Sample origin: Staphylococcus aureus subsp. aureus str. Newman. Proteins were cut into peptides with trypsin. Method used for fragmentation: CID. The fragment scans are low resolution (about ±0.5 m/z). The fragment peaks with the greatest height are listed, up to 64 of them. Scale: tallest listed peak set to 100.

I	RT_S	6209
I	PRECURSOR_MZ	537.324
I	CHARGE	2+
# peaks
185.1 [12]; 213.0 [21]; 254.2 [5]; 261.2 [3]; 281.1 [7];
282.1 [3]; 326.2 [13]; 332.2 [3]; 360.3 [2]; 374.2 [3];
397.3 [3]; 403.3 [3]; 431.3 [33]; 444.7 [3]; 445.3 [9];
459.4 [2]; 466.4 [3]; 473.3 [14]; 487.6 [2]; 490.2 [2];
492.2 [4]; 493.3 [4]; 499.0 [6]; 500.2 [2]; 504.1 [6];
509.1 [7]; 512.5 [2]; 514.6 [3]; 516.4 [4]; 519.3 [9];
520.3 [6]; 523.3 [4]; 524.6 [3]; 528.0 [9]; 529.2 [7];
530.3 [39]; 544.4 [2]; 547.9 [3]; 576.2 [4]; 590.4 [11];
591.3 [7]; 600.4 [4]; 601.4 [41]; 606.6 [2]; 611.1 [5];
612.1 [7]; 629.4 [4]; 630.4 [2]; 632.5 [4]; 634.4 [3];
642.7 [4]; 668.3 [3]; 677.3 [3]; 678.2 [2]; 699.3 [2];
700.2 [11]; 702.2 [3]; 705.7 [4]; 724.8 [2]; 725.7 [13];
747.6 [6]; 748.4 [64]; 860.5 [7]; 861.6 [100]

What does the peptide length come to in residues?
Peptide length = 9 residues.

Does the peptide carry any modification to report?
Yes, the peptide has a heavy SILAC label on R9.

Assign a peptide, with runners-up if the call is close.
{"VILFAPTFR(+10)": "99%"}

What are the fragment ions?
185.1 = y1 | 332.2 = y2 | 530.3 = y4 | 601.4 = y5 | 748.4 = y6 | 861.6 = y7 | 431.3 = y7++ | 213.0 = b2 | 326.2 = b3 | 473.3 = b4 | 544.4 = b5 | 445.3 = a4 | 516.4 = a5 | 528.0 = p-H2O++

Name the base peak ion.
At m/z 861.6 the ion is y7, which denotes the last 7 residues (LFAPTFR), charge 1+.